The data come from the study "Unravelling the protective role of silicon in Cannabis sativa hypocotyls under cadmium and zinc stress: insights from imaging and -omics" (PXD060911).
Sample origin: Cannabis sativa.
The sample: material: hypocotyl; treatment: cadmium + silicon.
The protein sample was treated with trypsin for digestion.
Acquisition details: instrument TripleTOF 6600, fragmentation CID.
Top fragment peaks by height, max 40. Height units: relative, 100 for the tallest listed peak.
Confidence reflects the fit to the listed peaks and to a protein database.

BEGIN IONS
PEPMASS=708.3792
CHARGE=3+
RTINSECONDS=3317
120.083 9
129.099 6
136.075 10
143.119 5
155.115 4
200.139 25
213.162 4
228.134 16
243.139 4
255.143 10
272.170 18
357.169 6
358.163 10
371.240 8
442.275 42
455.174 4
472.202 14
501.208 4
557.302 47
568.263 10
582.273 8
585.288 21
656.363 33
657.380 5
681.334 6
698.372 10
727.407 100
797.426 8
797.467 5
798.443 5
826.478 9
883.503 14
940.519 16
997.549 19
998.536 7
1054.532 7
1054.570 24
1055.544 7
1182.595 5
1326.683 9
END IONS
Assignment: NIEDLIVSGGAGGGGVAVDAVPR
Match probability: 0.99
Mass error: +6.6 ppm | Bonds covered: 16 of 22 | Taxon: Cannabis sativa
Fragment ions: 272.170 = y2 | 371.240 = y3 | 442.275 = y4 | 557.302 = y5 | 656.363 = y6 | 727.407 = y7 | 826.478 = y8 | 883.503 = y9 | 940.519 = y10 | 997.549 = y11 | 1054.570 = y12 | 1326.683 = y16 | 228.134 = b2 | 472.202 = b4 | 585.288 = b5 | 698.372 = b6 | 797.426 = b7 | 255.143 = y2-17 | 455.174 = b4-17 | 568.263 = b5-17 | 681.334 = b6-17 | 200.139 = a2 | 358.163 = internal IED